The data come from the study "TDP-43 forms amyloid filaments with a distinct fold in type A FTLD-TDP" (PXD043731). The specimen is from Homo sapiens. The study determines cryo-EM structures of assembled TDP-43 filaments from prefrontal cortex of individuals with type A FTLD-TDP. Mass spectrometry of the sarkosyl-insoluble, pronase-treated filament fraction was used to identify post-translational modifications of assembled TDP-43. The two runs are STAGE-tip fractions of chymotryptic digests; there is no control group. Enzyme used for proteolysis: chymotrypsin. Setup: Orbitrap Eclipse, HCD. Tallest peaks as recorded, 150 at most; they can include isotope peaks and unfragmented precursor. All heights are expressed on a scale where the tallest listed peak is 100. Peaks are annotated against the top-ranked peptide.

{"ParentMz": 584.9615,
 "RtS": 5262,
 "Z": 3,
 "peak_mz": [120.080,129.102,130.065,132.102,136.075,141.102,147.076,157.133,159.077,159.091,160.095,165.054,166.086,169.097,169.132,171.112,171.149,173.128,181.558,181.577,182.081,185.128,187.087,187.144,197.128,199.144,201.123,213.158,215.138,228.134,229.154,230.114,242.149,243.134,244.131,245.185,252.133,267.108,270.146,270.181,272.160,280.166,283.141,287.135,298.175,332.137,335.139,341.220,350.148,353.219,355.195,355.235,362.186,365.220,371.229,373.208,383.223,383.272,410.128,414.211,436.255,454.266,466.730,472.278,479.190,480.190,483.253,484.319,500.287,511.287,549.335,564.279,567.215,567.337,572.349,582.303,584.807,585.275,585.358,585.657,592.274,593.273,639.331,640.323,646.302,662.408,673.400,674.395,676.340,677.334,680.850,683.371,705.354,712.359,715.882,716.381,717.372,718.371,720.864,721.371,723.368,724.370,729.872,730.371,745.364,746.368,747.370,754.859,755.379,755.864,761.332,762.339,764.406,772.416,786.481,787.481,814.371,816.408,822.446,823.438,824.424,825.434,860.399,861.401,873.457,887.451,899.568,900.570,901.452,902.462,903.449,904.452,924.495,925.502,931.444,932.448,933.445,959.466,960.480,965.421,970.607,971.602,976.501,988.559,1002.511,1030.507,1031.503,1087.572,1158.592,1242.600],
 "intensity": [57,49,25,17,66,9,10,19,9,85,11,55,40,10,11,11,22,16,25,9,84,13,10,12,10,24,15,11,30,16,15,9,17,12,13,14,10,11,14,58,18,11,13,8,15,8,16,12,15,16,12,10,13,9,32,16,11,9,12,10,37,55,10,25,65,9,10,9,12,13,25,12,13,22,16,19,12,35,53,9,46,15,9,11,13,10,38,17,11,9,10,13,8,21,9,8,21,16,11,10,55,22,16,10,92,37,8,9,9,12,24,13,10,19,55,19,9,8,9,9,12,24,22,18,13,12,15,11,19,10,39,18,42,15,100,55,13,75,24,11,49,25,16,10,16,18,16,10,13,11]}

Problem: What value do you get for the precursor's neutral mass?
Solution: With 1.00728 as the proton mass, (m/z − 1.00728) × 3 = 1751.863 Da.

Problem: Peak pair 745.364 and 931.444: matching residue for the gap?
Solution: Spacing 186.080 -> tryptophan (W), residue mass 186.079.

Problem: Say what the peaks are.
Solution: 132.102 y1 +L, 245.185 y2 +I, 511.287 y4 +HE, 723.368 y6 +PD, 362.186 y6^2+, 822.446 y7 +V, 414.211 b4, 582.303 b6 +PA, 745.364 b7 +Y, 931.444 b8 +W, 1030.507 b9 +V, 564.279 b10^2+ +P, 1242.600 b11 +D, 754.859 b13^2+ +HE, 705.354 y6-18, 283.141 b6-17^2+, 159.077 a2, 230.114 a3, 717.372 a7, 903.449 a8, 1002.511 a9, 350.148 internal PDH, 479.190 internal PDHE, 592.274 internal PDHEI, 136.075 Y immonium, 159.091 W immonium, 160.095 W immonium isotope, 480.190 internal PDHE isotope, 593.273 internal PDHEI isotope, 718.371 a7 isotope, 724.370 y6 isotope, 746.368 b7 isotope, 747.370 b7 2nd isotope, 904.452 a8 isotope, 932.448 b8 isotope, 933.445 b8 2nd isotope, 1031.503 b9 isotope

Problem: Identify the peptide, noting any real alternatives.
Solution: DAARPAYWVPDHEIL, 0.99

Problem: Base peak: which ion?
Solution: m/z 931.444 corresponds to b8, i.e. the first 8 residues (DAARPAYW), charge 1+.

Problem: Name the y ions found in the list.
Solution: y1, y2, y4, y6 and y7.